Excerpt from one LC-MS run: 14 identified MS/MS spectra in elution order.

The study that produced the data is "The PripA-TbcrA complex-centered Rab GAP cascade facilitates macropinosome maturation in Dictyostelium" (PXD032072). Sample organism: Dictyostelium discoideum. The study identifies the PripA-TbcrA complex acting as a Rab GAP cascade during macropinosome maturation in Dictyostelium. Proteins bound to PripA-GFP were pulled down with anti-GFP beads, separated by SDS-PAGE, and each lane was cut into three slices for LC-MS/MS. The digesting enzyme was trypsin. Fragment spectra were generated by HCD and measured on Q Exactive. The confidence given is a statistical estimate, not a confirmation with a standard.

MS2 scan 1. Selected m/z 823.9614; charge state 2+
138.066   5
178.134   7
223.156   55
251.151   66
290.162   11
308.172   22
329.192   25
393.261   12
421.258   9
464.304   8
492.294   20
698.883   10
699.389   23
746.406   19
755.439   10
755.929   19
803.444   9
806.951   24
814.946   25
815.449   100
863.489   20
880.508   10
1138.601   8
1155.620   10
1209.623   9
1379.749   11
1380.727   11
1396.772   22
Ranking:
- HLGLASTSPLAGGRPGR, probability 90%
PTMs: none; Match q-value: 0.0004; Protein: Small ribosomal subunit protein uS4 (rps9, P14132)
Marked peaks:
815.449  precursor-NH3++
251.151  b2
223.156  a2
329.192  y3
814.946  precursor-H2O++
699.389  b15-H2O++
1396.772  y15
308.172  b3
863.489  y9-NH3
492.294  b5
393.261  a4
1379.749  y15-NH3
290.162  b3-H2O
880.508  y9
1155.620  y12
698.883  y15++
755.439  y16++
421.258  b4
1209.623  y13-NH3
1138.601  y12-NH3

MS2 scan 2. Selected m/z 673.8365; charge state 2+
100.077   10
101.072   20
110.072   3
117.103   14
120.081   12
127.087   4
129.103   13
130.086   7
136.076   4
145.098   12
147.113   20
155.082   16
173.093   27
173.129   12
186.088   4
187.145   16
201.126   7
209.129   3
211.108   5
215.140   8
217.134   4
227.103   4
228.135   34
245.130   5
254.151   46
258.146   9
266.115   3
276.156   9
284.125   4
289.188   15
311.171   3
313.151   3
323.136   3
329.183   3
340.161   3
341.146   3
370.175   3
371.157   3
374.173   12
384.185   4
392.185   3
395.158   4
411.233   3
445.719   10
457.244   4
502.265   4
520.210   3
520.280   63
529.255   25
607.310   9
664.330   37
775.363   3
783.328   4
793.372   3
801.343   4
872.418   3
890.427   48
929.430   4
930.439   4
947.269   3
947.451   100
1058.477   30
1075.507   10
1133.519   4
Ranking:
- ATVQGPEGSPFEK, probability 99%
PTMs: none; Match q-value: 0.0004; Protein: Ubiquitin conjugating enzyme E2 B (ubcB, Q94490)
Marked peaks:
947.451  y9
520.280  y4
890.427  y8
254.151  b3-H2O
664.330  y6
228.135  internal VQ
1058.477  y10-NH3
173.093  b2
529.255  y10-H2O++
101.072  Q immonium
147.113  y1
155.082  b2-H2O
129.103  y1-H2O
145.098  a2
173.129  internal TV-CO
120.081  F immonium
374.173  internal PFE
445.719  y8++
1075.507  y10
607.310  y5
258.146  y2-H2O
276.156  y2
130.086  y1-NH3
201.126  internal TV
245.130  internal PF
186.088  internal QG
284.125  internal GPE
227.103  internal PE
217.134  internal PF-CO
457.244  b5
502.265  y4-H2O
775.363  y7-H2O
329.183  internal TVQ
793.372  y7
266.115  internal GPE-H2O
311.171  internal TVQ-H2O
371.157  internal PEGS
872.418  y8-H2O
341.146  internal GPEG

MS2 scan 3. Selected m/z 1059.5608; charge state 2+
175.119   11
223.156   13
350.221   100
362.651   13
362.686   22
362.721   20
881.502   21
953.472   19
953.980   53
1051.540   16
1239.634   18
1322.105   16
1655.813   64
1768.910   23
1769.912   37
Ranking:
- VIHISSNEELDKHLQAER, probability 90%
PTMs: none; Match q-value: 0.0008; Protein: Thioredoxin-2 (trxB, P29446)
Marked peaks:
350.221  b3
1655.813  y14
1769.912  y15 iso1
1768.910  y15
881.502  y7
953.472  y16++
175.119  y1

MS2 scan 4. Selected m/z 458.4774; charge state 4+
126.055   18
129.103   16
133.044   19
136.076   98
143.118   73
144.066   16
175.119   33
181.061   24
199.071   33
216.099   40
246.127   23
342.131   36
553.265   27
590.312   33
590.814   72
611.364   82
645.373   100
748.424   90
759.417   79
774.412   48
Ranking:
- SQYC(cam)ISC(cam)AIHSHIVR, probability 90%
PTMs: carbamidomethylation on C4 and carbamidomethylation on C7; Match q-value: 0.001; Protein: Small ribosomal subunit protein eS26 (rps26, Q54TL8)
Marked peaks:
136.076  Y immonium
748.424  y6
611.364  y5
216.099  b2
175.119  y1
590.312  y10++
199.071  b2-NH3
133.044  C(cam) immonium

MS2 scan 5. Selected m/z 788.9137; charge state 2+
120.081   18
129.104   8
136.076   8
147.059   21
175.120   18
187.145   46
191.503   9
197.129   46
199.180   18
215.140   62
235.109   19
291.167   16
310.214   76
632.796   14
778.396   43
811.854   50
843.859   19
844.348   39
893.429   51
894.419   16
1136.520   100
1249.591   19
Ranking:
- ITLINEDGESTISGK, probability 90%
PTMs: none; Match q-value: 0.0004; Protein: Contact site B protein C (csbC, Q558X5)
Marked peaks:
1136.520  y11
310.214  b3-H2O
215.140  b2
893.429  y9
197.129  b2-H2O
187.145  a2
778.396  y8
1249.591  y12
291.167  y3
129.104  y1-H2O

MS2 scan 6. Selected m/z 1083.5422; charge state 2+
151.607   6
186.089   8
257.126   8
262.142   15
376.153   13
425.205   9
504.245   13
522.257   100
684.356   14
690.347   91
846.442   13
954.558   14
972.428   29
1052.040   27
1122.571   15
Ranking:
- GQAALDNM(ox)KVFEGVPAPYDK, probability 90%
PTMs: oxidation on M8; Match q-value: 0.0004; Protein: Large ribosomal subunit protein uL13 (rpl13a, Q553M7)
Marked peaks:
522.257  y4
690.347  y6
1122.571  y10
262.142  y2
846.442  y8
376.153  internal PYD
504.245  y4-H2O
425.205  y3
186.089  b2
257.126  b3

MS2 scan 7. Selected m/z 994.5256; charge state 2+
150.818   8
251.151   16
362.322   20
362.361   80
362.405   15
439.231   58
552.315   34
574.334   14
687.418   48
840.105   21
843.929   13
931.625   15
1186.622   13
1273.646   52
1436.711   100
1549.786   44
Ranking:
- TTVHLYSGNNVDLGTALGR, probability 90%
PTMs: none; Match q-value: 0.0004; Protein: Large ribosomal subunit protein eL30 (rpl30, Q55BS9)
Marked peaks:
1436.711  y14
439.231  b4
1273.646  y13
687.418  y7
1549.786  y15
552.315  b5
251.151  internal HL
574.334  y6
1186.622  y12
843.929  y16++

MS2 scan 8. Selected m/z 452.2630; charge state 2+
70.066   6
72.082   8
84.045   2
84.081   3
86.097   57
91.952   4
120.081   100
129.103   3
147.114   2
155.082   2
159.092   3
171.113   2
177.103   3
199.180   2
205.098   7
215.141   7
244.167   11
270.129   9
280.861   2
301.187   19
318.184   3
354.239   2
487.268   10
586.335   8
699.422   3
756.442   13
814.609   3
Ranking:
- FGIVWGPK, probability 99%
PTMs: none; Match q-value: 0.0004; Protein: Uncharacterized transmembrane protein DDB_G0283573 (DDB_G0283573, Q54QV8)
Marked peaks:
120.081  F immonium
86.097  L/I immonium
301.187  y3
756.442  y7
244.167  y2
487.268  y4
72.082  V immonium
586.335  y5
205.098  b2
70.066  P immonium
129.103  y1-H2O
177.103  a2
699.422  y6
159.092  W immonium
84.081  K-NH3 immonium
318.184  b3
147.114  y1
171.113  internal GI
155.082  internal GP

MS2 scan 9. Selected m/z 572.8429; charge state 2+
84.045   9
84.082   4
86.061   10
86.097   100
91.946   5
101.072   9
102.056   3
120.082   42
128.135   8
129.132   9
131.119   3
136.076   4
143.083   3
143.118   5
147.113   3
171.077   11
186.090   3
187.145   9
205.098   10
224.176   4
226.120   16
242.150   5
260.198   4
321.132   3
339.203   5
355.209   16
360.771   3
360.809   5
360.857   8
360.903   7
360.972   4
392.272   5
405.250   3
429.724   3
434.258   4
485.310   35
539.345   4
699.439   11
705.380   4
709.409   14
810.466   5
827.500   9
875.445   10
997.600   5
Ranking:
- FGLQTLPQLK, probability 99%
PTMs: none; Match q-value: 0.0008; Protein: Small ribosomal subunit protein uS8m (mrps8, O21036)
Marked peaks:
86.097  L/I immonium
120.082  F immonium
485.310  y4
226.120  internal PQ
699.439  y6
205.098  b2
827.500  y7
101.072  Q immonium
84.045  Q-NH3 immonium
339.203  internal LPQ
997.600  y9
810.466  y7-NH3
242.150  internal LQ
260.198  y2
84.082  K-NH3 immonium
147.113  y1
405.250  y7-H2O++

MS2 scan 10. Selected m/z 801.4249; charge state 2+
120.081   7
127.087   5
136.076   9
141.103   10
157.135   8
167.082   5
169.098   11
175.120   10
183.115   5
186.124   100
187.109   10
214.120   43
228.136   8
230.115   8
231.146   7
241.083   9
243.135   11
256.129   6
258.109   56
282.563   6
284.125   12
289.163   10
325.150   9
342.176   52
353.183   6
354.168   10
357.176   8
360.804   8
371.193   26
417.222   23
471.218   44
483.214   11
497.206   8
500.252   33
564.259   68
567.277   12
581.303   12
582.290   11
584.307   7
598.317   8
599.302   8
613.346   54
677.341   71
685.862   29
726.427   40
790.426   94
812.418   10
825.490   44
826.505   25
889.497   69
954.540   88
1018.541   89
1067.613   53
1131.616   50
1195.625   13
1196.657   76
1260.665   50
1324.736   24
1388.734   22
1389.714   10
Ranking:
- NVQELEVLLM(ox)QNR, probability 99%
PTMs: oxidation on M10; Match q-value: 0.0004; Protein: Large ribosomal subunit protein eL32 (rpl32, Q55AB5)
Marked peaks:
186.124  a2
790.426  y6
1018.541  y8
954.540  y8-CH4SO
677.341  y5
889.497  y7
564.259  y4
258.109  internal QE
613.346  y5-CH4SO
342.176  b3
1260.665  y10
1131.616  y9
471.218  b4
214.120  b2
726.427  y6-CH4SO
685.862  y11-H2O++
371.193  internal QEL
1324.736  y11-CH4SO
417.222  y3
1388.734  y11
567.277  b5-NH3
243.135  internal EL
175.120  y1
812.418  b7
289.163  y2
325.150  b3-NH3
228.136  internal VQ
357.176  internal VQE
230.115  internal QE-CO
584.307  b5
353.183  internal QEL-H2O

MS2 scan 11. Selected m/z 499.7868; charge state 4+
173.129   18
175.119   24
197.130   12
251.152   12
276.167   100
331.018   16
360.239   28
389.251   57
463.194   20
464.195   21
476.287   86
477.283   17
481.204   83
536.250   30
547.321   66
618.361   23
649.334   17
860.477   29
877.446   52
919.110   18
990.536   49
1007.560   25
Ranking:
- ESSIHIIDIKEIAASLTR, probability 90%
PTMs: none; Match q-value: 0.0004; Protein: Large ribosomal subunit protein eL20 (rpl18a, Q54MK8)
Marked peaks:
276.167  y2
476.287  y4
547.321  y5
389.251  y3
877.446  b8-H2O
990.536  b9-H2O
536.250  b5-H2O
860.477  y8
175.119  y1
618.361  y6
649.334  b6-H2O
251.152  internal IH

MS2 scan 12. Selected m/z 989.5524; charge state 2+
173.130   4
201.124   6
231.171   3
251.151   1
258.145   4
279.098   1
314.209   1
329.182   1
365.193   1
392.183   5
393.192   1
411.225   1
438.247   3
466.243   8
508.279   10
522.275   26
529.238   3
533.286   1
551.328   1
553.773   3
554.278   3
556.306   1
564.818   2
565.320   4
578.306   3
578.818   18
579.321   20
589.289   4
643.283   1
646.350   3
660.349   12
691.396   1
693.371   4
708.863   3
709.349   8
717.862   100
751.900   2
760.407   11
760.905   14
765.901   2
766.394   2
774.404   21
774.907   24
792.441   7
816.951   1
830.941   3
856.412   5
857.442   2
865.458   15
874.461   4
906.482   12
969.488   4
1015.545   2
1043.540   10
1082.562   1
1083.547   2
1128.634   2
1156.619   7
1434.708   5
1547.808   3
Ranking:
- TGVAHLNVNHIYDIISLV, probability 99%
PTMs: none; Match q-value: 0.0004; Protein: Penta-EF hand domain-containing protein 1 (pefA, Q95YL5)
Marked peaks:
717.862  b13++
522.275  b10++
774.907  b14++ iso1
774.404  b14++
579.321  b6
578.818  b11++
865.458  b16-H2O++
906.482  b9
660.349  b12++
1043.540  b10
466.243  b5
709.349  b13-NH3++
1156.619  b11
792.441  b8
201.124  internal IS
1434.708  b13
392.183  internal IYD
874.461  b16++
258.145  b3
693.371  b7
173.130  internal IS-CO
438.247  a5
529.238  internal HIYD
830.941  b15++
708.863  b13-H2O++
1547.808  b14
231.171  y2
1015.545  a10
1128.634  a11
551.328  a6
329.182  b4
251.151  internal HL
816.951  y14-NH3++
314.209  internal IIS
365.193  internal HLN
279.098  internal YD

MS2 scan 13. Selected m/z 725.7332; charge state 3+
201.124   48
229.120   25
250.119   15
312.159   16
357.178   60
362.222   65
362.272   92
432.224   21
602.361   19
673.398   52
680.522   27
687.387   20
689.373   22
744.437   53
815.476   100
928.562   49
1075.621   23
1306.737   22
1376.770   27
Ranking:
- VEQLDTIATEFIAAAAEVRK, probability 90%
PTMs: none; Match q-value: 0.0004; Protein: Protein disulfide-isomerase 1 (pdi1, Q86IA3)
Marked peaks:
815.476  y8
357.178  b3
744.437  y7
673.398  y6
928.562  y9
201.124  a2
1376.770  y13
229.120  b2
1075.621  y10
602.361  y5

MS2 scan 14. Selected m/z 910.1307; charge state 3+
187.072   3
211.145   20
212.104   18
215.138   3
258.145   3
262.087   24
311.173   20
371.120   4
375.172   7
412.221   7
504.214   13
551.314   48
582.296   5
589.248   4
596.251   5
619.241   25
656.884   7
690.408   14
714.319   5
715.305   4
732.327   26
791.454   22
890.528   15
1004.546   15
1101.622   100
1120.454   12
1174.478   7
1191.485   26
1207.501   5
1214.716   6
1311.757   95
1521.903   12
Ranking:
- NM(ox)IEDIGESDSPIPLPNVTSTILEK, probability 99%
PTMs: oxidation on M2; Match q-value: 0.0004; Protein: SCF ubiquitin ligase complex protein SKP1a (fpaA, P52285)
Marked peaks:
1101.622  y10
1311.757  y12
551.314  y10++
732.327  b6
619.241  b5
262.087  b2
791.454  y7
311.173  b3-CH4SO
211.145  internal PI
212.104  internal PN
890.528  y8
690.408  y6
504.214  b4
1521.903  y14
1120.454  b10
375.172  b3
412.221  internal PNVT
1214.716  y11
714.319  b6-H2O
1207.501  b11
715.305  b6-NH3
258.145  y2-H2O
215.138  internal TI
187.072  internal GE